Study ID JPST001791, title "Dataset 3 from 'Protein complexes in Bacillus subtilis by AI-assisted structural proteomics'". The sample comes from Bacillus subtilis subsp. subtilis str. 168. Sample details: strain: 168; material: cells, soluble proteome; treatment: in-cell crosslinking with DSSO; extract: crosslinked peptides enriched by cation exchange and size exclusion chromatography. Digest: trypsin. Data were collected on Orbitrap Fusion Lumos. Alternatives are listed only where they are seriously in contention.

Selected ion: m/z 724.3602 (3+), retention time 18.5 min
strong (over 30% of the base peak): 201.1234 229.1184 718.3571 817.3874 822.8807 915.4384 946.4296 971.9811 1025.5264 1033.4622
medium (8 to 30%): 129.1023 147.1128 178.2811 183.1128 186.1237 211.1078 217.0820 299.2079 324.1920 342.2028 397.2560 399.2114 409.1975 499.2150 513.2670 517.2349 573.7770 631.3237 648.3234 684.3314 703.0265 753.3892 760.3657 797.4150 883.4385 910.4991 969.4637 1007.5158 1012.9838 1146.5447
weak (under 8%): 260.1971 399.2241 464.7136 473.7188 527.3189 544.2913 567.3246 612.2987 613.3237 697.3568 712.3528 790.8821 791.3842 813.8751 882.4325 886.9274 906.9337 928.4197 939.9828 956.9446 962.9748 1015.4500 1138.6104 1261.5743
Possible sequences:
1) EVIGKPANTDISEGESM(ox)HLK	confident
Modified residues: oxidation on M17; Molecular formula: C91H151N25O34S; Error: +0.5 ppm; Cleavages seen: 15 of 19; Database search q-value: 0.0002; Organism: Bacillus subtilis; Neutral mass: 2170.059 Da; Order not fixed by the main ion series: E1-V2, P6-T9
Interpreted peaks: 147.1128 = y1 | 260.1971 = y2 | 397.2560 = y3 | 544.2913 = y4 | 631.3237 = y5 | 760.3657 = y6 | 817.3874 = y7 | 409.1975 = y7++ | 946.4296 = y8 | 473.7188 = y8++ | 1033.4622 = y9 | 517.2349 = y9++ | 1146.5447 = y10 | 573.7770 = y10++ | 1261.5743 = y11 | 822.8807 = y15++ | 886.9274 = y16++ | 915.4384 = y17++ | 971.9811 = y18++ | 648.3234 = y18+++ | 229.1184 = b2 | 342.2028 = b3 | 399.2241 = b4 | 527.3189 = b5 | 910.4991 = b9 | 1025.5264 = b10 | 513.2670 = b10++ | 1138.6104 = b11 | 613.3237 = b12++ | 1012.9838 = b19++ | 129.1023 = y1-H2O | 567.3246 = y5-CH4SO | 753.3892 = y7-CH4SO | 882.4325 = y8-CH4SO | 928.4197 = y8-H2O | 464.7136 = y8-H2O++ | 969.4637 = y9-CH4SO | 1015.4500 = y9-H2O | 790.8821 = y15-CH4SO++ | 813.8751 = y15-H2O++ | 883.4385 = y17-CH4SO++ | 906.9337 = y17-NH3++ | 939.9828 = y18-CH4SO++ | 962.9748 = y18-H2O++ | 211.1078 = b2-H2O | 324.1920 = b3-H2O | 1007.5158 = b10-H2O | 697.3568 = b14-H2O++ | 201.1234 = a2 | 703.0265 = p-CH4SO+++ | 718.3571 = p-H2O+++ | 186.1237 = internal GK | 217.0820 = internal TD | 299.2079 = internal IGK | 499.2150 = internal PANTD | 612.2987 = internal PANTDI | 791.3842 = y15-CH4SO++ isotope